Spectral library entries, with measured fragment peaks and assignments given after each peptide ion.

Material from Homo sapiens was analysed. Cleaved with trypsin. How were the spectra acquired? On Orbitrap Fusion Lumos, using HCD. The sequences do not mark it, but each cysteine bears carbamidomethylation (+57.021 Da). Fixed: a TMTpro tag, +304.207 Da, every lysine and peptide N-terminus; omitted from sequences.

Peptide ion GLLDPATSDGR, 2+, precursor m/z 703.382
110.07	4	?
156.08	10	?
158.09	7	y1-NH3
175.12	34	y1
178.40	44	?
178.41	36	?
215.11	5	y2-NH3
230.17	16	?
232.14	100	y2
232.18	4	?
233.18	5	?
305.21	10	intact tag
316.11	5	?
330.14	4	y3-NH3
362.24	13	b1
405.21	41	?
431.13	4	?
440.28	6	?
447.33	6	a2
468.28	13	?
475.32	15	b2
567.35	8	?
588.40	10	b3
596.34	7	?
638.38	9	?
667.37	12	?
682.87	4	?
685.33	7	y7-H2O
687.31	6	?
694.88	6	parent-NH3++
709.35	5	?
740.34	4	?
785.45	7	?
818.37	4	y8
819.37	4	y8 isotope
839.39	5	?
840.39	7	?
863.50	4	?
872.52	7	?
932.45	6	?
938.46	5	?
939.46	10	?
1001.53	8	?
1002.53	11	?
1045.53	4	?
1102.54	6	?
1174.56	5	?
1175.63	24	?
1177.59	11	?
1202.57	4	?
1227.59	6	?
1228.58	12	?
1231.60	8	?
1233.61	8	?
1234.60	10	?
1244.61	38	?
1245.61	84	?
1246.61	86	?
1249.63	56	?
1250.63	66	?
1251.63	74	?
1273.60	5	?
1275.61	5	?
1278.62	5	?
Certainty: firm